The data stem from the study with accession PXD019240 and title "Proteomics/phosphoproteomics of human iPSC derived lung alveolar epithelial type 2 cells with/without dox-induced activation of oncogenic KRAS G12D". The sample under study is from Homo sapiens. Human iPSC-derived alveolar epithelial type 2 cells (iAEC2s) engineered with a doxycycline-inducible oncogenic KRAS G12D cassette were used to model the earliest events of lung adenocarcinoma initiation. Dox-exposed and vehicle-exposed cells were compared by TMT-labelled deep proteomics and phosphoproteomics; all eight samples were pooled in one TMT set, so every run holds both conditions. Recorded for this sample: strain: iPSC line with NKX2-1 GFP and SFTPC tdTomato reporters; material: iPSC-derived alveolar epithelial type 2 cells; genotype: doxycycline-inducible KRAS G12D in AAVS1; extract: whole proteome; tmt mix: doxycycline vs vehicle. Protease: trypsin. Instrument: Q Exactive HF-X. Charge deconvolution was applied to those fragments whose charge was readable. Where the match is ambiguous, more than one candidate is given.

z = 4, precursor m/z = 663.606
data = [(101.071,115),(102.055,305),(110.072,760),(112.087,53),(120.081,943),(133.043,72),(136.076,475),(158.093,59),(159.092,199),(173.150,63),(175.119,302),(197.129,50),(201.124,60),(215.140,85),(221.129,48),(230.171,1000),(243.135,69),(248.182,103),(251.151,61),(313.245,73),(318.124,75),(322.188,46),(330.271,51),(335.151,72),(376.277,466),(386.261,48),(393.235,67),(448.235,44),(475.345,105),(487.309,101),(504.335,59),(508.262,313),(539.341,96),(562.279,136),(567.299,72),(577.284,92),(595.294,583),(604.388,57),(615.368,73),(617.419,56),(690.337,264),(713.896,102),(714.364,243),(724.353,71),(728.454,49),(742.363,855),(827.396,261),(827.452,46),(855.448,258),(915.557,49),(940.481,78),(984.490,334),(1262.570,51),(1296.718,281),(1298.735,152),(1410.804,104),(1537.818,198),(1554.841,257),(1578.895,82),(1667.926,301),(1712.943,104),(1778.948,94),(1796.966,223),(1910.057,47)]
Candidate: (tmt)-YDSFIELQEK(tmt)LHQNIC(cam)R 99%
Mods: a TMT 6/10/11-plex tag on the N-terminus, a TMT 6/10/11-plex tag on K10 and carbamidomethylation on C16
Molecular formula: C112[13C]8H189N29[15N]2O34S
Theoretical neutral mass: 2650.3943 Da
Explained intensity: 80%
Backbone bonds with an ion: 15 of 16
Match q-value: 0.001
Protein: Phenylalanine--tRNA ligase beta subunit (FARSB, Q9NSD9)
Location: 136-152
Species: Homo sapiens
Neutral mass: 2650.395 Da
Peak annotations: 175.119 (y1), 335.151 (y2), 448.235 (y3), 562.279 (y4), 690.337 (y5), 827.396 (y6), 940.481 (y7), 713.896 (y9 2+), 1554.841 (y10), 1667.926 (y11), 1796.966 (y12), 1910.057 (y13), 393.235 (b1), 508.262 (b2), 595.294 (b3), 742.363 (b4), 855.448 (b5), 984.490 (b6), 158.093 (y1-NH3), 318.124 (y2-NH3), 1537.818 (y10-NH3), 1778.948 (y12-H2O), 577.284 (b3-H2O), 724.353 (b4-H2O), 567.299 (a3), 714.364 (a4), 827.452 (a5), 215.140 (IE-CO internal), 243.135 (IE internal), 251.151 (LH internal), 487.309 (EK(tmt) internal), 615.368 (QEK(tmt) internal), 728.454 (LQEK(tmt) internal), 101.071 (imm Q), 102.055 (imm E), 110.072 (imm H), 112.087 (imm R-NH3), 120.081 (imm F), 133.043 (imm C(cam)), 136.076 (imm Y), 230.171 (intact tag)